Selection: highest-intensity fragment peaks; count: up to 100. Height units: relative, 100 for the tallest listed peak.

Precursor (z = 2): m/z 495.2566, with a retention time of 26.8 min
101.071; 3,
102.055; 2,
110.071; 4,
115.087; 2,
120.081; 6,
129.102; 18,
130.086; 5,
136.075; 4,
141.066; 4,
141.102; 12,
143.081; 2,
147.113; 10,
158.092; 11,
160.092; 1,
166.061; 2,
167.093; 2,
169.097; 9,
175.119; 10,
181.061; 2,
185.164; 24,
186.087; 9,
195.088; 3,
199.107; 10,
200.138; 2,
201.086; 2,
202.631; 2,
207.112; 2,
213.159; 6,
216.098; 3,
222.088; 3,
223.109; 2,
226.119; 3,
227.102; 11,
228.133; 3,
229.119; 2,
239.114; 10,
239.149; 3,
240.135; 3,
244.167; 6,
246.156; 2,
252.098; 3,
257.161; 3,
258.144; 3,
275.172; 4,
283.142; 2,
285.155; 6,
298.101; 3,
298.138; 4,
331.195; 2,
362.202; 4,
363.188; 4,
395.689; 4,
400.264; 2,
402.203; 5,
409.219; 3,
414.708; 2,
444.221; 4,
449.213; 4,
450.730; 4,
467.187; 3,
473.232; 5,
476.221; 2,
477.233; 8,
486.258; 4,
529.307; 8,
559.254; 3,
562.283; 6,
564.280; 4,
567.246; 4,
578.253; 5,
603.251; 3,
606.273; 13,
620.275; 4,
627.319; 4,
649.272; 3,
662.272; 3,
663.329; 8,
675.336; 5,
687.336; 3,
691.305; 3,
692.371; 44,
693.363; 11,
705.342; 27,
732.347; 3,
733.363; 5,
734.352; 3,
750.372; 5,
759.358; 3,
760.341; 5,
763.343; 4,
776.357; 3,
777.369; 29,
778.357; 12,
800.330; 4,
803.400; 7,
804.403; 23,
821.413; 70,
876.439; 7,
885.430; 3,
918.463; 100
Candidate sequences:
* APEYERPK - very strong, 99%
Mods: none
Theoretical neutral mass: 988.4978 Da
Precursor error: +0.9 ppm
Backbone bonds with an ion: 7 of 7
Fragment annotation: 918.463 y7+; 821.413 y6+; 692.371 y5+; 129.102 y1-H2O+; 141.102 a2+; 227.102 internal-PE; 199.107 internal-PE-CO; 147.113 y1+; 169.097 b2+; 529.307 y4+; 803.400 y6-H2O+; 244.167 y2+; 675.336 y5-NH3+; 130.086 y1-NH3+; 578.253 internal-EYER; 402.203 y6-H2O++; 450.730 y7-H2O++; 136.075 imm(Y); 449.213 internal-YER; 298.138 b3+; 102.055 imm(E); 400.264 y3+

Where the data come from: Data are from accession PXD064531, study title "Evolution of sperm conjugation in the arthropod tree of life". Conditions of this sample: organism: Cuerna striata; material: spermatostyles (pooled from several males); extract: SDS-PAGE gel slice, in-gel tryptic digest; fraction: gel slice 3. enzyme=trypsin. Data were collected on Orbitrap Fusion Lumos.